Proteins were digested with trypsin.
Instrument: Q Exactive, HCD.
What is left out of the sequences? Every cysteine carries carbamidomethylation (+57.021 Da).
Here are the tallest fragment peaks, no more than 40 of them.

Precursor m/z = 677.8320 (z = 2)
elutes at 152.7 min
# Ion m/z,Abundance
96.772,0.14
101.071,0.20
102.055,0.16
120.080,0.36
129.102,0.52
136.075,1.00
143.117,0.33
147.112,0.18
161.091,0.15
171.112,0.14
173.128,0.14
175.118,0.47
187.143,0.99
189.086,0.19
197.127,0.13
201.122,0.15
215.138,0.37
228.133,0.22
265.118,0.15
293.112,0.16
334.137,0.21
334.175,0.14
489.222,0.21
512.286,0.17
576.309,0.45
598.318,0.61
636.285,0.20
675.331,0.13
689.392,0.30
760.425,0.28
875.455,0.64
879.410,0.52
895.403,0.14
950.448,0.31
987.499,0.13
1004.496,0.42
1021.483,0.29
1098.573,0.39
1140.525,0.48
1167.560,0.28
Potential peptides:
1. YGIAAGSVFPGCR	confident
Modifications: only the fixed ones; Mass error: -0.4 ppm; Matched intensity: 28%; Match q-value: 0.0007; Observed mass: 1353.649 Da
Fragment ions: 120.080: imm. F | 136.075: imm. Y | 175.118: y1 | 334.175: b3 | 489.222: y4 | 636.285: y5 | 879.410: y8 | 950.448: y9 | 1021.483: y10
Probably mixed in: TSYEDAINSLSR/2 at m/z 678.32, with 189.086: b2 | 576.309: y5 | 689.392: y6 | 760.425: y7 | 875.455: y8 | 1004.496: y9 | 1167.560: y10